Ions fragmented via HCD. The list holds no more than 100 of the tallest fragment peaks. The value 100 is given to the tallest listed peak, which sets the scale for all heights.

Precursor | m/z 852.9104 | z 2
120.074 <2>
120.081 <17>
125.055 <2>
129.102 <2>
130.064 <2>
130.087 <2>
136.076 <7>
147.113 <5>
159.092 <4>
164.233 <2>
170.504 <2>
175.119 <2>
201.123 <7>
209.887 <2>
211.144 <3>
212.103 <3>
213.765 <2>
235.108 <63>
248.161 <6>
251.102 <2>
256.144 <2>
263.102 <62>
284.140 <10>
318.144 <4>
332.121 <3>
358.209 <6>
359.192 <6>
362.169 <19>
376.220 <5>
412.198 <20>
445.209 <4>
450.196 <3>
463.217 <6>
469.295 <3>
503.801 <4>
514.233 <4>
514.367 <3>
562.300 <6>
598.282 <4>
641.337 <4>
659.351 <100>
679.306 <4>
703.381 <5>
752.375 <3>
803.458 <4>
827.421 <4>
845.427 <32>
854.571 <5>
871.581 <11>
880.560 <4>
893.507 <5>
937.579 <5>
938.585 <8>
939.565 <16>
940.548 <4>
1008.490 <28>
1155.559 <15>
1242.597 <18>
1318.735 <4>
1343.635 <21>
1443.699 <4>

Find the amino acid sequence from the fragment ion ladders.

The precursor sits at m/z 852.9104 with charge 2+, so the neutral mass is 1703.806 Da.

y ions: C-terminus first, starting mass water plus a proton (19.018):
y1 147.113: +128.095 = K
y2 248.161: +101.048 = T
y3 376.220: +128.059 = Q
y4 562.300: +186.080 = W
y5 659.351: +97.051 = P
y6 845.427: +186.076 = W
y7 1008.490: +163.063 = Y
y8 1155.559: +147.069 = F
y9 1242.597: +87.038 = S
y10 1343.635: +101.038 = T
Taking the last y ion from MH+ leaves 361.18 = a gap (residues unknown)

The b series is read from the N-terminus and starts from a proton (1.007):
b2 263.102: +262.095 = perhaps D + F, or M + M (order unknown)
b3 362.169: +99.067 = V
b4 463.217: +101.048 = T

The steps fix {262.095}VTSFYWPWQTK, where a mass stands for residues that they leave open.

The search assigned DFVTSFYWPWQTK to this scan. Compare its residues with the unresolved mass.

262.095 = DF (calculated 262.095)
Peptide mass: 1703.798 Da (calculated).

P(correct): 99%
Matched peaks:
147.113,y1 +K
248.161,y2 +T
376.220,y3 +Q
562.300,y4 +W
659.351,y5 +P
845.427,y6 +W
1008.490,y7 +Y
1155.559,y8 +F
1242.597,y9 +S
1343.635,y10 +T
263.102,b2 +DF
362.169,b3 +V
463.217,b4 +T
129.102,y1-H2O
130.087,y1-NH3
358.209,y3-H2O
359.192,y3-NH3
641.337,y5-H2O
827.421,y6-H2O
445.209,b4-H2O
679.306,b6-H2O
235.108,a2
201.123,internal-VT
256.144,internal-WP-CO
284.140,internal-WP
412.198,internal-PWQ
120.081,imm. F
136.076,imm. Y
159.092,imm. W